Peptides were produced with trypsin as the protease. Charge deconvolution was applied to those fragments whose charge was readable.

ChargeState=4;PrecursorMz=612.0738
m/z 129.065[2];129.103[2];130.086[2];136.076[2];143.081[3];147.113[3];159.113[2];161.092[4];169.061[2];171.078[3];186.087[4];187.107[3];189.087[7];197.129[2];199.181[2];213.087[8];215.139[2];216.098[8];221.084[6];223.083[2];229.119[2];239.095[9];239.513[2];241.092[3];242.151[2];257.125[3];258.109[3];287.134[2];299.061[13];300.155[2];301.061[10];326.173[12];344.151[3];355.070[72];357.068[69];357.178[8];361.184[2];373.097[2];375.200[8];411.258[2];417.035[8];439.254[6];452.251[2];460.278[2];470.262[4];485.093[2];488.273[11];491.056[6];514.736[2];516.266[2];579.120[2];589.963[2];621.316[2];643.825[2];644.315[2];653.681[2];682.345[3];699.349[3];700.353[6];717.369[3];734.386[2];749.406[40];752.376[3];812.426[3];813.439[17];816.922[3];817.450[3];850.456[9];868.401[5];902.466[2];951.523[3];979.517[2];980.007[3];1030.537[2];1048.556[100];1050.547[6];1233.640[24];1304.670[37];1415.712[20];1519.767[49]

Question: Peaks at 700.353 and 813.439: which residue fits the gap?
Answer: A difference of 113.086 is observed; it matches leucine or isoleucine (L/I), residue mass 113.084.

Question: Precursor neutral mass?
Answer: 2444.266 Da, calculated as (m/z − 1.00728) × 4.

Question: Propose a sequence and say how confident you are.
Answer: TSSVLPDLLSQAGQPTTPPRHDK
Probability correct: 99%
Competing matches: none in contention

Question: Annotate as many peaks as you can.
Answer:
* 1048.556 = y9+
* 1519.767 = y14+
* 749.406 = y6+
* 1304.670 = y12+
* 1233.640 = y11+
* 1415.712 = y13-NH3+
* 813.439 = b8+
* 326.173 = internal LPD
* 488.273 = b5+
* 850.456 = y7+
* 357.178 = b4-H2O+
* 216.098 = internal SQ
* 213.087 = internal PD
* 189.087 = b2+
* 439.254 = internal LPDL
* 700.353 = b7+
* 470.262 = b5-H2O+
* 186.087 = internal GQ
* 161.092 = a2+
* 258.109 = b3-H2O+
* 257.125 = internal QAG
* 816.922 = y15++
* 682.345 = b7-H2O+
* 147.113 = y1+
* 187.107 = internal SV
* 171.078 = b2-H2O+
* 460.278 = a5+
* 229.119 = internal DL
* 1030.537 = y9-H2O+
* 979.517 = y18++
* 287.134 = internal SQA
* 129.065 = internal AG
* 300.155 = internal PTT
* 516.266 = y9-NH3++
* 129.103 = y1-H2O+
* 130.086 = y1-NH3+
* 159.113 = internal SV-CO

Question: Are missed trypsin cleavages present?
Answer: Yes, 1: after R20.